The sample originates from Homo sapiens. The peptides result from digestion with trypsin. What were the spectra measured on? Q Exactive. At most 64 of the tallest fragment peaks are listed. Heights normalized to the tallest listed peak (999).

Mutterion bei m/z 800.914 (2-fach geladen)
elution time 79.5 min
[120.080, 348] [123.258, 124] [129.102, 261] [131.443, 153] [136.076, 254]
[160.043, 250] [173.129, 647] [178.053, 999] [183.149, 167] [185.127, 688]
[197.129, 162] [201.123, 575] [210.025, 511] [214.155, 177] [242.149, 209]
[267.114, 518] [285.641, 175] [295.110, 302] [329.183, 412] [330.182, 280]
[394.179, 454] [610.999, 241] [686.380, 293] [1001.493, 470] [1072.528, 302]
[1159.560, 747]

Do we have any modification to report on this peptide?
Yes, the peptide is modified: a heavy SILAC label on R14.

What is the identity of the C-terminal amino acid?
Arginine (R).

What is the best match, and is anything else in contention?
  SLQLSAWESSIVDR[Label:13C(6)15N(4)]	almost certain, 99%

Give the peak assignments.
y1 185.127 | y8 1001.493 | y9 1072.528 | y10 1159.560 | b2 201.123 | b3 329.183 | a2 173.129 | internal-LQ-CO 214.155 | internal-LQ 242.149

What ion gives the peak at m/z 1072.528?
The signal at m/z 1072.528 is annotated y9: the last 9 residues (AWESSIVDR), charge 1+.